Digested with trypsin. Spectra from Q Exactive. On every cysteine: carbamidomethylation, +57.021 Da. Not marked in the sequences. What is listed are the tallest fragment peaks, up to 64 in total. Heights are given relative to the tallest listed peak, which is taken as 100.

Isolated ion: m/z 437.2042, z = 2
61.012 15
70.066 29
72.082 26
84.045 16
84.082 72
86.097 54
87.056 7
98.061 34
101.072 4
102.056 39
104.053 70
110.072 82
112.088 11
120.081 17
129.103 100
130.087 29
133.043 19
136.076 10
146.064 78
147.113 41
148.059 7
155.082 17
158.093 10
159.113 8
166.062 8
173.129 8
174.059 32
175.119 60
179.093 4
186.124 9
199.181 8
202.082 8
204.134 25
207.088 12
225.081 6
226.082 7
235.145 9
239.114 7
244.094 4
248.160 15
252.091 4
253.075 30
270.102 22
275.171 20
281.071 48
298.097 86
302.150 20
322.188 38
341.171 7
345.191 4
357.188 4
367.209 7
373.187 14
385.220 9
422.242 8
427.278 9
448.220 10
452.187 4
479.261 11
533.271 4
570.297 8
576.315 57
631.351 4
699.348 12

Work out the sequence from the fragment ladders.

Converting the precursor at m/z 437.2042 (2+) to neutral mass gives 872.394 Da.

y-ion ladder, read starting at the C-terminus, from H2O plus a proton (19.018):
y1 147.113: +128.095 = K
y2 204.134: +57.021 = G
y3 275.171: +71.037 = A
y4 422.242: +147.071 = F
y5 479.261: +57.019 = G
y6 576.315: +97.054 = P
Intact peptide (MH+) less the final y ion: 297.09 = maybe C(+57.02) + H; order not shown

That gives {297.09}PGFAGK; these steps do not settle the rest.

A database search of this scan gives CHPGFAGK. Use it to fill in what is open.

C(+57.02)H weighs 297.090, for the gap of 297.09.
Calculated mass 872.396 Da; observed 872.394 Da.

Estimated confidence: 0.99
Assigned peaks: immonium P = 70.066 | immonium K-NH3 = 84.082 | immonium H = 110.072 | immonium F = 120.081 | y1-H2O = 129.103 | y1-NH3 = 130.087 | a1 = 133.043 | y1 = 147.113 | y2-H2O = 186.124 | y2 = 204.134 | a2 = 270.102 | y3 = 275.171 | b2 = 298.097 | int(PGF) = 302.150 | y7++ = 357.188 | int(PGFA) = 373.187 | y4 = 422.242 | y5 = 479.261 | y6 = 576.315